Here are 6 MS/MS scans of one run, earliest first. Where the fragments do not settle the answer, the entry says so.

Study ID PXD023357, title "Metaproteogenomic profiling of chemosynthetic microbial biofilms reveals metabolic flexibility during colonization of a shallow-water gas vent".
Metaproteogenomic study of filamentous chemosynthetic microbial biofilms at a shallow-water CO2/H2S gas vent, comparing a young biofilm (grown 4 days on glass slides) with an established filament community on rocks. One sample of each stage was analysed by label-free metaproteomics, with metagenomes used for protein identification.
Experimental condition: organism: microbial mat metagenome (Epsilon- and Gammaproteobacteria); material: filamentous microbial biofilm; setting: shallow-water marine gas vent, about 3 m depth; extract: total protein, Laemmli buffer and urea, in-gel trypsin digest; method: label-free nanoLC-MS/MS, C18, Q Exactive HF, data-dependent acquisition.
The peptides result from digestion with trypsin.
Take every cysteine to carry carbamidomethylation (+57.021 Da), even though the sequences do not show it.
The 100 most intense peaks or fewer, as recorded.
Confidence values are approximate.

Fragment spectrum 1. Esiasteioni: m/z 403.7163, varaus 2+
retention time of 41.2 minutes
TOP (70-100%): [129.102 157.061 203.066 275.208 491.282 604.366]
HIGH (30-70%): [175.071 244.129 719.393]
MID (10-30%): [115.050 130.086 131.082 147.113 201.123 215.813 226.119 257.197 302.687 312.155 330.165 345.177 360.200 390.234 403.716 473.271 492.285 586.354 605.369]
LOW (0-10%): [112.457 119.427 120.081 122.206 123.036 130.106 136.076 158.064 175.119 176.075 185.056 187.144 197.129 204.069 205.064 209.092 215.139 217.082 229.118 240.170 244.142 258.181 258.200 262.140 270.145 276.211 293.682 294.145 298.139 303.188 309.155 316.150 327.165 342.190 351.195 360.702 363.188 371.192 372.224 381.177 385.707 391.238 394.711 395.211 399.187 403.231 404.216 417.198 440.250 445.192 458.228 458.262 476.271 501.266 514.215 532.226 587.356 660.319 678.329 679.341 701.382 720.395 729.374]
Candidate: SDLTDKK
Certainty: near certain, 99%
Elemental formula: C33H59N9O14; Precursor mass error: -0.1 ppm; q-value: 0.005; Precursor neutral mass: 805.418 Da; Residues the ladder does not order: none
Assigned peaks:
- 129.102: y1-H2O+
- 130.086: y1-NH3+
- 130.106: y1-H2O+ iso1
- 147.113: y1+
- 175.071: a2+
- 176.075: a2+ iso1
- 185.056: b2-H2O+
- 187.144: internal-LT-CO
- 197.129: internal-LT-H2O
- 201.123: internal-DL-CO
- 203.066: b2+
- 204.069: b2+ iso1
- 215.139: internal-LT
- 217.082: internal-TD
- 229.118: internal-DL
- 244.129: internal-DK
- 257.197: y2-H2O+
- 258.181: y2-NH3+
- 258.200: y2-H2O+ iso1
- 275.208: y2+
- 276.211: y2+ iso1
- 293.682: y5-H2O++
- 298.139: b3-H2O+
- 302.687: y5++
- 303.188: y5++ iso1
- 312.155: internal-DLT-H2O
- 316.150: b3+
- 327.165: internal-TDK-H2O
- 330.165: internal-DLT
- 345.177: internal-TDK
- 351.195: y6-H2O++
- 360.200: y6++
- 360.702: y6++ iso1
- 372.224: y3-H2O+
- 390.234: y3+
- 391.238: y3+ iso1
- 394.711: precursor-H2O++
- 395.211: precursor-H2O++ iso1
- 399.187: b4-H2O+
- 403.716: precursor++
- 404.216: precursor++ iso1
- 417.198: b4+
- 445.192: internal-DLTD
- 458.262: internal-LTDK
- 473.271: y4-H2O+
- 491.282: y4+
- 492.285: y4+ iso1
- 514.215: b5-H2O+
- 532.226: b5+
- 586.354: y5-H2O+
- 587.356: y5-H2O+ iso1
- 604.366: y5+
- 605.369: y5+ iso1
- 660.319: b6+
- 701.382: y6-H2O+
- 719.393: y6+
- 720.395: y6+ iso1

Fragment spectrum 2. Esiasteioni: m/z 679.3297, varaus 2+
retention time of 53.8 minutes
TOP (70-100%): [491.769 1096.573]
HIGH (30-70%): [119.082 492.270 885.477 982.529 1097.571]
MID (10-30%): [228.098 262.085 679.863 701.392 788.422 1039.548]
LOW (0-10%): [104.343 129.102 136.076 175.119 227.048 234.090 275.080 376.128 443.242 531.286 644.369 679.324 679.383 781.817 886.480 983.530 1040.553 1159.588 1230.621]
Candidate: TCGGPP(ox)AGIQVER
Certainty: toss-up, 55%
Precursor neutral mass: 1356.645 Da
Assigned peaks:
- 175.119: y1+
- 234.090: a2+
- 262.085: b2+
- 275.080: internal-CGG
- 376.128: b4+
- 443.242: y8++
- 491.769: y9++
- 492.270: y9++ iso1
- 531.286: y4+
- 644.369: y5+
- 679.324: precursor++
- 701.392: y6+
- 885.477: y8+
- 886.480: y8+ iso1
- 982.529: y9+
- 983.530: y9+ iso1
- 1039.548: y10+
- 1040.553: y10+ iso1
- 1096.573: y11+
- 1097.571: y11+ iso1

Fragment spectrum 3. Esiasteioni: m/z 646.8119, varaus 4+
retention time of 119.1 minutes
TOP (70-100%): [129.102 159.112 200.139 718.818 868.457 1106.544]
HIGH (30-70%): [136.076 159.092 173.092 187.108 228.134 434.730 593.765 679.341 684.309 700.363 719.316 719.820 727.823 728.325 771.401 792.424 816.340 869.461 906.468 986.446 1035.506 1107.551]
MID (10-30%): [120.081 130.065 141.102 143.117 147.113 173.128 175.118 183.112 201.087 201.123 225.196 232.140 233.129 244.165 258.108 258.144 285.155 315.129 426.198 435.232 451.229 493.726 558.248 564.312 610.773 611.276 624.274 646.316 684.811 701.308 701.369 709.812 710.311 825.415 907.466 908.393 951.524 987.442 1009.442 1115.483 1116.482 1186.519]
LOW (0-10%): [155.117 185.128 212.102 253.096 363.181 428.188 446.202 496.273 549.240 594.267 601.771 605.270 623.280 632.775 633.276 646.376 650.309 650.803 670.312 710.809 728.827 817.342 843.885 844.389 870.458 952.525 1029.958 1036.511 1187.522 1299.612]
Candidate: ATGQEHFHTPNFSPYPAGFSYVK with an M+2 precursor
Certainty: near certain, 99%
Elemental formula: C121H164N30O34; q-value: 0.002; Precursor neutral mass: 2583.218 Da (M+2 peak); Residues the ladder does not order: A1-T2, G3-H6, F7-H8, P10-N11, P14-Y15, G18-F19, S20-V22
Assigned peaks:
- 120.081: imm F
- 129.102: y1-H2O+
- 136.076: imm Y
- 147.113: y1+
- 173.092: b2+
- 212.102: b3-H2O+
- 315.129: internal-GQE
- 434.730: y8++
- 435.232: y8++ iso1
- 446.202: internal-PNFS
- 496.273: y4+
- 601.771: b11-H2O++
- 610.773: b11++
- 611.276: b11++ iso1
- 623.280: internal-PAGFSY
- 624.274: b6+
- 684.309: b12++
- 684.811: b12++ iso1
- 700.363: y6+
- 701.369: y6+ iso1
- 718.818: b13-H2O++
- 719.316: b13-H2O++ iso1
- 719.820: b13-H2O++ iso2
- 727.823: b13++
- 728.325: b13++ iso1
- 728.827: b13++ iso2
- 771.401: y7+
- 868.457: y8+
- 869.461: y8+ iso1
- 870.458: y8+ iso2
- 908.393: b8+
- 1009.442: b9+

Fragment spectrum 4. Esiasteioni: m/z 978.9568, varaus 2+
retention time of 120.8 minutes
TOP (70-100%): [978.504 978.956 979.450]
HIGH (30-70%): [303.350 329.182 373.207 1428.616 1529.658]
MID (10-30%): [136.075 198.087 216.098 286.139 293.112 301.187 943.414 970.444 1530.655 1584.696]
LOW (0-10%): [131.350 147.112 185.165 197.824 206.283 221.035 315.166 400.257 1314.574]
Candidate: GSALVTNYDIWNNNPEK + a sodium ion in place of a proton (+21.982 Da) (site open)
Certainty: very likely, 90%
Precursor neutral mass: 1955.899 Da
Assigned peaks:
- 136.075: imm Y
- 147.112: y1+
- 198.087: b3-H2O+
- 216.098: b3+
- 301.187: a4+
- 315.166: internal-VTN
- 329.182: b4+
- 373.207: y3+
- 943.414: b9+
- 970.444: precursor-NH3++
- 978.956: precursor++
- 979.450: precursor++ iso1
- 1314.574: y10+
- 1428.616: y11+
- 1529.658: y12+
- 1530.655: y12+ iso1
- 1584.696: b14+

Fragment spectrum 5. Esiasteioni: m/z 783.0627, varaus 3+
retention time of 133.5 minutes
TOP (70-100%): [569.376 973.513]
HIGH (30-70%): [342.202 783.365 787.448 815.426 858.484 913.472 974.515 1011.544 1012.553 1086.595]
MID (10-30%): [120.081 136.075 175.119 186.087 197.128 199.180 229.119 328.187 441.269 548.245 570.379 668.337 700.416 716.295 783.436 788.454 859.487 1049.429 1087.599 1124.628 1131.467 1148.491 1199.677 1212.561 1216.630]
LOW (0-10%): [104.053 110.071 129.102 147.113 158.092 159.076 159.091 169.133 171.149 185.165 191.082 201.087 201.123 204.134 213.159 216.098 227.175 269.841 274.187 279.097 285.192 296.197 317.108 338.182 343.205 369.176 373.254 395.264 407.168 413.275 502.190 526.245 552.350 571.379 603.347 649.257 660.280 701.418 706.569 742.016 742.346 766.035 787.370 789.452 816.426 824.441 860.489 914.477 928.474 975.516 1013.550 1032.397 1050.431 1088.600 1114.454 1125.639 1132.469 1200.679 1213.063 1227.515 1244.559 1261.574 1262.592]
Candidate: no confident match
Precursor neutral mass: 2346.166 Da

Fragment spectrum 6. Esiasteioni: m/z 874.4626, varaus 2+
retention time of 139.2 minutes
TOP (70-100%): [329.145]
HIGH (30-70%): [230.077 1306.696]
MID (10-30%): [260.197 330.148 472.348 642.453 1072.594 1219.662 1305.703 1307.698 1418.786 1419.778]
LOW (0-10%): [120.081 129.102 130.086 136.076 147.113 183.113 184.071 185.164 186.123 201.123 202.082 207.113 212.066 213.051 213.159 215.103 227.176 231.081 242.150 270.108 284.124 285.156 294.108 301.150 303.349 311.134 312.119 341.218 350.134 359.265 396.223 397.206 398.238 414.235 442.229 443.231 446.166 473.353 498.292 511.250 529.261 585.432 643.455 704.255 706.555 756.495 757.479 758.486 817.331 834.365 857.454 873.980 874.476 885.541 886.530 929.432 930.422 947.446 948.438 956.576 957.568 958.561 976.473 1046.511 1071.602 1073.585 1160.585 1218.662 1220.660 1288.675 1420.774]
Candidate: NDVISFDAEN(deam)GILVLK
Certainty: very likely, 85%
Elemental formula: C78H126N18O27; Precursor mass error: +3.8 ppm; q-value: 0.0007; Precursor neutral mass: 1746.911 Da; Residues the ladder does not order: N1-D2
Assigned peaks:
- 120.081: imm F
- 129.102: y1-H2O+
- 130.086: y1-NH3+
- 147.113: y1+
- 183.113: internal-IS-H2O
- 185.164: internal-VI-CO
- 201.123: internal-IS
- 202.082: a2+
- 212.066: b2-H2O+
- 213.051: b2-NH3+
- 213.159: internal-VI
- 215.103: internal-DV
- 227.176: internal-IL
- 230.077: b2+
- 231.081: b2+ iso1
- 260.197: y2+
- 301.150: a3+
- 311.134: b3-H2O+
- 312.119: b3-NH3+
- 329.145: b3+
- 330.148: b3+ iso1
- 350.134: internal-SFD
- 359.265: y3+
- 414.235: a4+
- 442.229: b4+
- 443.231: b4+ iso1
- 472.348: y4+
- 473.353: y4+ iso1
- 511.250: b5-H2O+
- 529.261: b5+
- 585.432: y5+
- 642.453: y6+
- 643.455: y6+ iso1
- 757.479: y7+
- 758.486: y7+ iso1
- 886.530: y8+
- 957.568: y9+
- 1072.594: y10+
- 1219.662: y11+
- 1220.660: y11+ iso1
- 1288.675: y12-H2O+
- 1306.696: y12+
- 1307.698: y12+ iso1
- 1419.778: y13+
- 1420.774: y13+ iso1